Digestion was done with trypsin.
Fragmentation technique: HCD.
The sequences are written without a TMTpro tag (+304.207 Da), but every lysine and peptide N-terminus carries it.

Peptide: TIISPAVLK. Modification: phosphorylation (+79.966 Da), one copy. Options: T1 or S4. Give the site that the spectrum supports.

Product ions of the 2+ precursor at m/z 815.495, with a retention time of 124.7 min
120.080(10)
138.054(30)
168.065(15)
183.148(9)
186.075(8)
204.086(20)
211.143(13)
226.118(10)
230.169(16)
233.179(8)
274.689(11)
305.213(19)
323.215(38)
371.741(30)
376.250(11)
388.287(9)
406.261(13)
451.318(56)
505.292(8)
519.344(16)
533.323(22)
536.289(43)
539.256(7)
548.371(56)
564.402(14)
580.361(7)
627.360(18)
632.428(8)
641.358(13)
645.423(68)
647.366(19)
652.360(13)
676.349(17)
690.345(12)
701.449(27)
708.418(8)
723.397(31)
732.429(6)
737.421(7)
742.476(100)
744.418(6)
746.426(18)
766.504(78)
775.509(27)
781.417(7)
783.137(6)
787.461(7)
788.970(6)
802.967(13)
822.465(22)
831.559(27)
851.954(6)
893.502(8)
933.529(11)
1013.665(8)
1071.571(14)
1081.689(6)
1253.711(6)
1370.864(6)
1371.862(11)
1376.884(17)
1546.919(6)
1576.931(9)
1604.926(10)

Agreement with b1 at 406.261, b2 at 519.344 and b3 at 632.428 is found for S4 but not for T1. It is on S4, making the peptide TIIS(+79.97)PAVLK.

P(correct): 0.99
Peaks accounted for: 766.50 = p-H3PO4(2+), 451.32 = y1, 831.56 = y5, 701.45 = b4-H3PO4, 305.21 = whole tag, 519.34 = b2, 564.40 = y2, 406.26 = b1, 632.43 = b3, 1013.67 = y7-H3PO4, 781.42 = b4-H2O, 1081.69 = b8-H3PO4